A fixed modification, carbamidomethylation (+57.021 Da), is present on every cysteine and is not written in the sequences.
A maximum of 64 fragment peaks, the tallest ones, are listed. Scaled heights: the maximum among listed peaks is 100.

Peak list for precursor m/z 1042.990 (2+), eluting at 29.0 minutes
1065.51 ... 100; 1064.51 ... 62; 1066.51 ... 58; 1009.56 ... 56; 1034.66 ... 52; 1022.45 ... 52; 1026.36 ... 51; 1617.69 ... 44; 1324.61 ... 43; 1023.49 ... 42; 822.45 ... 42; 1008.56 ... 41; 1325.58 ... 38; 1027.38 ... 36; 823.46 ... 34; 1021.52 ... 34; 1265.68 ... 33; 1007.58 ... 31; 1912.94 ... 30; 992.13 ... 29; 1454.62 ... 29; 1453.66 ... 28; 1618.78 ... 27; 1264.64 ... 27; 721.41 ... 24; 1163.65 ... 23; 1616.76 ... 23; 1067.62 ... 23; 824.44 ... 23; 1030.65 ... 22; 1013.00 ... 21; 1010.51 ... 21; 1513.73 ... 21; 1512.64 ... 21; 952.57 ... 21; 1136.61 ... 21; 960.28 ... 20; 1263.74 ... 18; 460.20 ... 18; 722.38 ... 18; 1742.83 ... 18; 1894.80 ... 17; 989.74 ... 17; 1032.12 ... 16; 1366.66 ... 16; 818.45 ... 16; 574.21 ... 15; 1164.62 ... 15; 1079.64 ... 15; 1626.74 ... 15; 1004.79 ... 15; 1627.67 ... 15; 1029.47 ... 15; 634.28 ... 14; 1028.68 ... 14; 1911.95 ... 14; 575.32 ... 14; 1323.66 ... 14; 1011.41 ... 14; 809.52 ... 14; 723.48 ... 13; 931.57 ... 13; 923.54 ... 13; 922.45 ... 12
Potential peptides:
#1 GVDVVYECVGGQTFNDAVR [0.90]
Monoisotopic mass: 2083.9633 Da | Bond coverage: 8 of 18 | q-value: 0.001
Assigned peaks: 460.20: y4, 574.21: y5, 721.41: y6, 822.45: y7, 1007.58: y9, 1064.51: y10, 1163.65: y11, 1323.66: y12, 922.45: b8, 1021.52: b9, 1263.74: b12, 1911.95: y17-NH3, 1164.62: y11 iso1

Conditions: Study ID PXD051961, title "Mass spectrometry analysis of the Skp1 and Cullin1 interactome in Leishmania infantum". Organism: Leishmania infantum. Recorded for this sample: material: promastigote cells; genotype: parental Cas9 T7 (untagged control); treatment: anti-myc pull-down, no bait (control); extract: anti-myc immunoprecipitate, on-bead tryptic digest. Cleavage enzyme: trypsin. The mass spectrometer used was LTQ Orbitrap Velos, with CID as the fragmentation method. The fragment scans are low resolution (about ±0.5 m/z).